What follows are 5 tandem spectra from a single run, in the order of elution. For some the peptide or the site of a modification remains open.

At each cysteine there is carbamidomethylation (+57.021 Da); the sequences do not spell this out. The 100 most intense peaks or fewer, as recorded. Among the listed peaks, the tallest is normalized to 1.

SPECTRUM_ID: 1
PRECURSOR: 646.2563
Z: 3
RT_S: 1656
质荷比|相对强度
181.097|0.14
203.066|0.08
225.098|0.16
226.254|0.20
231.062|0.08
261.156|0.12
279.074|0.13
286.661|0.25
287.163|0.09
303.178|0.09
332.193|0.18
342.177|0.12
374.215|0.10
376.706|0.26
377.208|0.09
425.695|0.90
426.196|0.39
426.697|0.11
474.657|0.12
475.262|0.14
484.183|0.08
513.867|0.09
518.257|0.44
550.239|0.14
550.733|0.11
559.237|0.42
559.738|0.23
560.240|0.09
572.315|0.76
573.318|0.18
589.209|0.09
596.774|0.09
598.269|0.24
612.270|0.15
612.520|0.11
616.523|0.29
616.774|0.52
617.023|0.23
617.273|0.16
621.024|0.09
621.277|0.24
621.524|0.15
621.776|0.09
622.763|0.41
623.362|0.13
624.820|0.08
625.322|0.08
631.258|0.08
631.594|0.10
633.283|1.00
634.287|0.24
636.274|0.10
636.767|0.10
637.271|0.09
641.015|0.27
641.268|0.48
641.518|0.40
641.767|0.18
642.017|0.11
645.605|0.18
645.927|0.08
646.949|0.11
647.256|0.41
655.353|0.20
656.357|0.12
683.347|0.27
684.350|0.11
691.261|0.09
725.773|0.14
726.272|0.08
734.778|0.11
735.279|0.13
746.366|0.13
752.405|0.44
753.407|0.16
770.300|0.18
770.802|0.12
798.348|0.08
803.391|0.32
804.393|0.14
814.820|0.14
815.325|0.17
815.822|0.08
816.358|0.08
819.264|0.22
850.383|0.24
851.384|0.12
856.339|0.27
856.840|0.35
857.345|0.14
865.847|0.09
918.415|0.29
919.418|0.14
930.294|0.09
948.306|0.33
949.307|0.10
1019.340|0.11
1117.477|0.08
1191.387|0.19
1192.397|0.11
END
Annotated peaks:
m/z 633.283: y7
m/z 518.257: y6
m/z 948.306: b8
m/z 803.391: y9
m/z 918.415: y10
m/z 634.287: y7 iso1
m/z 819.264: b7
m/z 1191.387: b11
m/z 332.193: y4
m/z 919.418: y10 iso1
m/z 804.393: y9 iso1
m/z 746.366: y8
m/z 261.156: y3
m/z 474.657: b8²⁺
m/z 1019.340: b9
m/z 1192.397: b11 iso1
m/z 949.307: b8 iso1
m/z 589.209: b5
m/z 930.294: b8-H2O
m/z 231.062: b2
m/z 203.066: a2
ID: DDDKDDDEADGLDGEAGGK - very strong
Molecular formula: C74H113N21O40; Share of listed intensity explained: 23%; Residues whose order the peaks leave open: D3-D5, G14-E15, G17-K19

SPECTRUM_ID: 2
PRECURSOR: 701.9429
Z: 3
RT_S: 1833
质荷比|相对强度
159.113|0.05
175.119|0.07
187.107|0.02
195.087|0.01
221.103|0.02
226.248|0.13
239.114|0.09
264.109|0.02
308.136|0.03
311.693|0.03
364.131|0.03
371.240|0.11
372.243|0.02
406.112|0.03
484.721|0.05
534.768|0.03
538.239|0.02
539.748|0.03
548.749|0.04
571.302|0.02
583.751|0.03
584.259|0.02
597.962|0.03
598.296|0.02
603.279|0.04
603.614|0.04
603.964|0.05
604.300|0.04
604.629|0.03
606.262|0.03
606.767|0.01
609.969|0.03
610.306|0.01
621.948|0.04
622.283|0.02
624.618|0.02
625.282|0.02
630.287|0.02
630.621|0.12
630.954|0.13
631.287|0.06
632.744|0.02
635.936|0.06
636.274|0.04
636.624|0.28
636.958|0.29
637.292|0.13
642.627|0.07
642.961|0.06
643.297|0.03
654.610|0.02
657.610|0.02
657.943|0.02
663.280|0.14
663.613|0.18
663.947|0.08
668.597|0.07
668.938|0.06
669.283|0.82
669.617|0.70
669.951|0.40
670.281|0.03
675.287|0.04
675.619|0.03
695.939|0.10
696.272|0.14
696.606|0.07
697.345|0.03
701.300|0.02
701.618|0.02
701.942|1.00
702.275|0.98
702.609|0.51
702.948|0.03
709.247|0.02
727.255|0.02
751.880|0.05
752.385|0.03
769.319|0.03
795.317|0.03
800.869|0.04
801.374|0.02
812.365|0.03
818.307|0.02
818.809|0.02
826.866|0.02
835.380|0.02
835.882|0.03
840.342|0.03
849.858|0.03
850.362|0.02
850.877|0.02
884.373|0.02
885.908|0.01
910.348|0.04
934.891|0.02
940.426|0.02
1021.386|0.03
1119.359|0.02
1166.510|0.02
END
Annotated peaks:
m/z 701.942: precursor³⁺
m/z 702.275: precursor³⁺ iso1
m/z 669.283: y5
m/z 702.609: precursor³⁺ iso2
m/z 696.272: precursor-H2O³⁺ iso1
m/z 371.240: y3
m/z 695.939: precursor-H2O³⁺
m/z 239.114: b2
m/z 175.119: y1
m/z 696.606: precursor-H2O³⁺ iso2
m/z 484.721: b8²⁺
m/z 800.869: y14-H3PO4²⁺
m/z 910.348: y8-H3PO4
m/z 548.749: b9²⁺
m/z 364.131: b6²⁺
m/z 606.262: b10²⁺
m/z 583.751: y10-H3PO4²⁺
m/z 702.948: precursor³⁺ iso3
m/z 849.858: y14²⁺
m/z 670.281: y5 iso1
m/z 795.317: y7-H3PO4
m/z 406.112: b3
m/z 308.136: b3-H3PO4
m/z 840.342: b7
m/z 539.748: b9-H2O²⁺
m/z 801.374: y14-H3PO4²⁺ iso1
m/z 850.362: y14²⁺ iso1
m/z 632.744: y10²⁺
m/z 571.302: y5-H3PO4
m/z 727.255: b6
m/z 818.307: b14-H3PO4²⁺
m/z 934.891: y16-H3PO4²⁺
m/z 884.373: y15-H3PO4²⁺
m/z 709.247: b6-H2O
m/z 818.809: b14-H3PO4²⁺ iso1
m/z 221.103: b2-H2O
m/z 372.243: y3 iso1
m/z 538.239: y4
m/z 1166.510: y10-H3PO4
m/z 1119.359: y9-NH3
m/z 606.767: b10²⁺ iso1
ID: HTS[Phospho]PSHIKQDGS[Phospho]MS[Phospho]PVR - very strong
Molecular formula: C77H129N26O35P3S; Share of listed intensity explained: 53%; Residues whose order the peaks leave open: H1-T2, P4-H6, G11-S12, P15-V16

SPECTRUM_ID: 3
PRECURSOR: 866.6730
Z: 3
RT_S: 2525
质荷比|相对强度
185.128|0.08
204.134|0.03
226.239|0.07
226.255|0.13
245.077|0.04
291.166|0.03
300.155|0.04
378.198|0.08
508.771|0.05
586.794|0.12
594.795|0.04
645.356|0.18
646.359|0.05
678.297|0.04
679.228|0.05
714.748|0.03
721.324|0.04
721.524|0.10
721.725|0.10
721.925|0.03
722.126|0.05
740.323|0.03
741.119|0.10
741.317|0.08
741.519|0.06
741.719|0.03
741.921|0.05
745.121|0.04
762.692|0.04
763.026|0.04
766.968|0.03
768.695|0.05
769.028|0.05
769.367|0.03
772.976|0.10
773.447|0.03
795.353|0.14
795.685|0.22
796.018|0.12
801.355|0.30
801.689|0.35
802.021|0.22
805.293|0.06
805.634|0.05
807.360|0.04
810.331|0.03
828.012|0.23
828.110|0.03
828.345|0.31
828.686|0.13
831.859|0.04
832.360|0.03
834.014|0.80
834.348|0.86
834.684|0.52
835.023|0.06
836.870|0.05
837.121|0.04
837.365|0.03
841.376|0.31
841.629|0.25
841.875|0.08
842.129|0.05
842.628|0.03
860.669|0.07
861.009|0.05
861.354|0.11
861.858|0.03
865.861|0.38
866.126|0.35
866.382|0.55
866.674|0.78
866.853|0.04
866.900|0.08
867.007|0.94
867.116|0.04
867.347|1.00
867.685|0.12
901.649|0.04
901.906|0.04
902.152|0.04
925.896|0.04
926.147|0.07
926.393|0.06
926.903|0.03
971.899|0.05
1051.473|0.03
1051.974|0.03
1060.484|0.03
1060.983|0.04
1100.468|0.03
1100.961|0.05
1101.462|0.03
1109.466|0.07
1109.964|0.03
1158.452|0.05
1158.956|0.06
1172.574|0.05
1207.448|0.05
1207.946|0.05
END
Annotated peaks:
m/z 867.347: precursor³⁺ iso2
m/z 867.007: precursor³⁺ iso1
m/z 834.348: precursor-H3PO4³⁺ iso1
m/z 834.014: precursor-H3PO4³⁺
m/z 866.674: precursor³⁺
m/z 834.684: precursor-H3PO4³⁺ iso2
m/z 645.356: y7
m/z 867.685: precursor³⁺ iso3
m/z 185.128: b2
m/z 378.198: y4
m/z 860.669: precursor-H2O³⁺
m/z 1158.956: y21-H3PO4²⁺ iso1
m/z 835.023: precursor-H3PO4³⁺ iso3
m/z 646.359: y7 iso1
m/z 861.009: precursor-H2O³⁺ iso1
m/z 508.771: y10²⁺
m/z 1207.448: y21²⁺
m/z 1158.452: y21-H3PO4²⁺
m/z 1207.946: y21²⁺ iso1
m/z 971.899: y18-H3PO4²⁺
m/z 300.155: b3
m/z 831.859: y16-H3PO4²⁺
m/z 594.795: y12²⁺
m/z 678.297: y13²⁺
m/z 204.134: y2
m/z 773.447: y8
m/z 291.166: y3
m/z 832.360: y16-H3PO4²⁺ iso1
ID: AIDEES[Phospho]LHT[Phospho]SS[Phospho]GDNEKPAVSSGK - weak; AIDEES[Phospho]LHTS[Phospho]S[Phospho]GDNEKPAVSSGK - very weak; AIDEES[Phospho]LHT[Phospho]S[Phospho]SGDNEKPAVSSGK - very weak

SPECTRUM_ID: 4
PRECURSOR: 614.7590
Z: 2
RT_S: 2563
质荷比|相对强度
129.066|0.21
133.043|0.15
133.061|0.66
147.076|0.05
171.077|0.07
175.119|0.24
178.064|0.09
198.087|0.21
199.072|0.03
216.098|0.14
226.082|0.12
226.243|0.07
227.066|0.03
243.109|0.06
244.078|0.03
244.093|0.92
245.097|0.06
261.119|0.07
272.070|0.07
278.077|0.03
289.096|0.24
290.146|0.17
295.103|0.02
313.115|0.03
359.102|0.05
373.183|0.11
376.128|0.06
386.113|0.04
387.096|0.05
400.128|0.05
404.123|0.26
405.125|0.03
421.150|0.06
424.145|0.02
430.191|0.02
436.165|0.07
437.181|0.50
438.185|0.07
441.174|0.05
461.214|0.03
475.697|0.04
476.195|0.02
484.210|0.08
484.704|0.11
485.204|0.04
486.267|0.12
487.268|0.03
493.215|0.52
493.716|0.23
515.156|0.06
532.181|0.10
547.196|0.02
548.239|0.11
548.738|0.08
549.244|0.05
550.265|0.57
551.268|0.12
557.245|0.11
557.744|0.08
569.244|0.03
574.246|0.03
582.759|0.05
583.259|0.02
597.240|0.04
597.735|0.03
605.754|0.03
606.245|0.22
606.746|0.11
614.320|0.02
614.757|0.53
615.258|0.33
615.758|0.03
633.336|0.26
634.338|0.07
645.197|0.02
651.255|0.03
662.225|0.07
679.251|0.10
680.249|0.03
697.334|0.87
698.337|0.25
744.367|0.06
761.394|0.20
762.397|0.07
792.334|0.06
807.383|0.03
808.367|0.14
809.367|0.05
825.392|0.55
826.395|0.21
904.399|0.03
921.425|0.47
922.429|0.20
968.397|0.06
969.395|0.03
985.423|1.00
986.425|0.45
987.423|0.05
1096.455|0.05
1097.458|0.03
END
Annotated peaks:
m/z 985.423: y7
m/z 244.093: b2
m/z 697.334: y5
m/z 550.265: y4
m/z 825.392: y6
m/z 614.757: precursor²⁺
m/z 493.215: y7²⁺
m/z 437.181: y3
m/z 921.425: y7-CH4SO
m/z 986.425: y7 iso1
m/z 615.258: precursor²⁺ iso1
m/z 633.336: y5-CH4SO
m/z 404.123: b3
m/z 698.337: y5 iso1
m/z 289.096: internal QC
m/z 175.119: y1
m/z 493.716: y7²⁺ iso1
m/z 606.245: precursor-NH3²⁺
m/z 826.395: y6 iso1
m/z 761.394: y6-CH4SO
m/z 922.429: y7-CH4SO iso1
m/z 290.146: y2
m/z 133.043: immonium C(cam)
m/z 216.098: a2
m/z 808.367: y6-NH3
m/z 486.267: y4-CH4SO
m/z 226.082: b2-H2O
m/z 551.268: y4 iso1
m/z 548.239: y8-H2O²⁺
m/z 484.704: y7-NH3²⁺
m/z 557.245: y8²⁺
m/z 606.746: precursor-NH3²⁺ iso1
m/z 373.183: y3-CH4SO
m/z 532.181: b4
m/z 679.251: b5
m/z 548.738: y8-H2O²⁺ iso1
m/z 557.744: y8²⁺ iso1
m/z 484.210: y7-H2O²⁺
m/z 662.225: b5-NH3
m/z 762.397: y6-CH4SO iso1
m/z 634.338: y5-CH4SO iso1
m/z 436.165: internal CQF
m/z 438.185: y3 iso1
m/z 968.397: y7-NH3
m/z 245.097: b2 iso1
m/z 515.156: b4-NH3
m/z 376.128: a3
m/z 792.334: b6
m/z 582.759: precursor-CH4SO²⁺
m/z 387.096: b3-NH3
m/z 987.423: y7 iso2
m/z 809.367: y6-NH3 iso1
m/z 1096.455: y8-NH3
m/z 549.244: y8-H2O²⁺ iso2
m/z 485.204: y7-NH3²⁺ iso1
m/z 386.113: b3-H2O
m/z 1097.458: y8-NH3 iso1
m/z 461.214: y7-CH4SO²⁺
m/z 615.758: precursor²⁺ iso2
m/z 605.754: precursor-H2O²⁺
m/z 405.125: b3 iso1
m/z 680.249: b5 iso1
m/z 227.066: b2-NH3
m/z 807.383: y6-H2O
m/z 969.395: y7-NH3 iso1
m/z 651.255: a5
m/z 487.268: y4-CH4SO iso1
m/z 583.259: precursor-CH4SO²⁺ iso1
ID: N[Deamidated]QCQFIM[Oxidation]DR - very strong
Molecular formula: C49H77N15O18S2; Share of listed intensity explained: 84%; Residues whose order the peaks leave open: none

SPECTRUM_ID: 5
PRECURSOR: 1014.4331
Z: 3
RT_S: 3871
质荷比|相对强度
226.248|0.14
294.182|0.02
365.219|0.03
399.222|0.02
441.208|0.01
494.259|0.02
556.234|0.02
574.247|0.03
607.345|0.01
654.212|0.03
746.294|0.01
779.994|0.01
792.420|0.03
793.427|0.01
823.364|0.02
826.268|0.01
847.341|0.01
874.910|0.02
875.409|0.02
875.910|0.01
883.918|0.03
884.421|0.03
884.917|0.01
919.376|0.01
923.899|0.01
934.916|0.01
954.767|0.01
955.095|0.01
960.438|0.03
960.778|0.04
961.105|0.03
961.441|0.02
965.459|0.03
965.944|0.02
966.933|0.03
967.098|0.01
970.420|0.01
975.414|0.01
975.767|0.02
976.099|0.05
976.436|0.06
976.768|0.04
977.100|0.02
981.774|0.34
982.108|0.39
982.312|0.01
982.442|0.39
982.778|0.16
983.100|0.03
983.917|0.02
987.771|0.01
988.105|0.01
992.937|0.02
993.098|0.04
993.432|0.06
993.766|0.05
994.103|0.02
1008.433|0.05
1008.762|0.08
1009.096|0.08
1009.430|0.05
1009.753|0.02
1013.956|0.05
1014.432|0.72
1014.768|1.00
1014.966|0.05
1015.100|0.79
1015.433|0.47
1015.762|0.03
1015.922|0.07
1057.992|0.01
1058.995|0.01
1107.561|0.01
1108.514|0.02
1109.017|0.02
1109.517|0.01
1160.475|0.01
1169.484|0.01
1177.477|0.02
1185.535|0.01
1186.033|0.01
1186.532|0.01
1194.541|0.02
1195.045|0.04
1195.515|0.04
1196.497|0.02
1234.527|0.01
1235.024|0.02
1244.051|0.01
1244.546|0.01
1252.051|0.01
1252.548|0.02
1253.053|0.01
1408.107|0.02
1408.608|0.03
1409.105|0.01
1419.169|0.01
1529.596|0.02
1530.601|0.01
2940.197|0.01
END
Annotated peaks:
m/z 1014.768: precursor³⁺ iso1
m/z 1015.100: precursor³⁺ iso2
m/z 1014.432: precursor³⁺
m/z 1015.433: precursor³⁺ iso3
m/z 982.442: precursor-H3PO4³⁺ iso2
m/z 982.108: precursor-H3PO4³⁺ iso1
m/z 981.774: precursor-H3PO4³⁺
m/z 982.778: precursor-H3PO4³⁺ iso3
m/z 1008.762: precursor-H2O³⁺ iso1
m/z 1009.096: precursor-H2O³⁺ iso2
m/z 993.432: precursor-CH4SO³⁺ iso1
m/z 1009.430: precursor-H2O³⁺ iso3
m/z 993.766: precursor-CH4SO³⁺ iso2
m/z 1008.433: precursor-H2O³⁺
m/z 1195.045: y22²⁺ iso1
m/z 993.098: precursor-CH4SO³⁺
m/z 883.918: y16²⁺
m/z 884.421: y16²⁺ iso1
m/z 1408.608: y26-H3PO4²⁺ iso1
m/z 792.420: y7
m/z 654.212: b5
m/z 365.219: y3
m/z 294.182: y2
m/z 1408.107: y26-H3PO4²⁺
m/z 1177.477: b11-H3PO4
m/z 1194.541: y22²⁺
m/z 874.910: y16-H2O²⁺
m/z 994.103: precursor-CH4SO³⁺ iso3
m/z 1252.548: y23²⁺ iso1
m/z 875.409: y16-H2O²⁺ iso1
m/z 1108.514: y20²⁺
m/z 494.259: y4
m/z 1109.017: y20²⁺ iso1
m/z 556.234: b5-H3PO4
m/z 1186.033: y22-H2O²⁺ iso1
m/z 1409.105: y26-H3PO4²⁺ iso2
m/z 1057.992: y19²⁺
m/z 793.427: y7 iso1
m/z 1109.517: y20²⁺ iso2
m/z 1253.053: y23²⁺ iso2
m/z 441.208: b4-H3PO4
m/z 1185.535: y22-H2O²⁺
m/z 1252.051: y23²⁺
m/z 884.917: y16²⁺ iso2
m/z 607.345: y5
m/z 975.414: b18-H3PO4²⁺
m/z 1107.561: y10
m/z 875.910: y16-H2O²⁺ iso2
m/z 826.268: b7
m/z 1186.532: y22-H2O²⁺ iso2
ID: KS[Phospho]NEN[Deamidated]GDTPNHPM[Oxidation]GQTELSDGQLEAFK - strong
Molecular formula: C122H190N35O52PS; Share of listed intensity explained: 81%; Residues whose order the peaks leave open: K1-E4, G6-D7, P9-H11, P12-E17, L18-D20, G21-Q22, F26-K27

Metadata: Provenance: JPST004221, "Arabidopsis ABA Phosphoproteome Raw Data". Origin (species): Arabidopsis thaliana. The digestion used trypsin. How were the spectra acquired? On Q Exactive, using HCD.